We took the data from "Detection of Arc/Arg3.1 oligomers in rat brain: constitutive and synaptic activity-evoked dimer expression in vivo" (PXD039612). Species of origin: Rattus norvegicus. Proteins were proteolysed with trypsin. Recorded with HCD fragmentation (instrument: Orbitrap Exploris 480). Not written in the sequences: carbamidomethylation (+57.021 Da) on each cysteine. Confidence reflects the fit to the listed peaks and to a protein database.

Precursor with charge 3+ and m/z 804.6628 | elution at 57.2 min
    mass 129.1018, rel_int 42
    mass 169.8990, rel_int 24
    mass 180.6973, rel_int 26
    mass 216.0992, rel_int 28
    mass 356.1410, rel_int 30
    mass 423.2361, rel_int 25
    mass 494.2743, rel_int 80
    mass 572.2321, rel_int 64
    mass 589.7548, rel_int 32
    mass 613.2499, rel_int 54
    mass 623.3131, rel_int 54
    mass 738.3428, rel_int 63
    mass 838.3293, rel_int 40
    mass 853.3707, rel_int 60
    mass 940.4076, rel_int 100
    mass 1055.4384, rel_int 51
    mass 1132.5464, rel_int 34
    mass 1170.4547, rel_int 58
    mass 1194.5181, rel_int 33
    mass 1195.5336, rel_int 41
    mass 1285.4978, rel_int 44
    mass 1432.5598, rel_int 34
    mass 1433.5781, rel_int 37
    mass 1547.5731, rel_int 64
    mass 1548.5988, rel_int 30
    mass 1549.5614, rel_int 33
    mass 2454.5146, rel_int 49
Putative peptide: QSTSADFKDFDDDSDDEATFR
Assignment confidence: very high
Alternatives: none close
Chemical formula: C100H142N26O44 | Precursor error: -0.3 ppm | Share of listed intensity explained: 67% | Bonds covered: 13 of 20 | Observed mass: 2410.967 Da | Order not fixed by the main ion series: Q1-S2, T3-F7, T19-R21
Fragment matches:
- 423.24: y3+
- 494.27: y4+
- 623.31: y5+
- 738.34: y6+
- 853.37: y7+
- 940.41: y8+
- 1055.44: y9+
- 1170.45: y10+
- 1285.50: y11+
- 1432.56: y12+
- 1547.57: y13+
- 838.33: y14++
- 216.10: b2+
- 572.23: b6-H2O+
- 613.25: b11-NH3++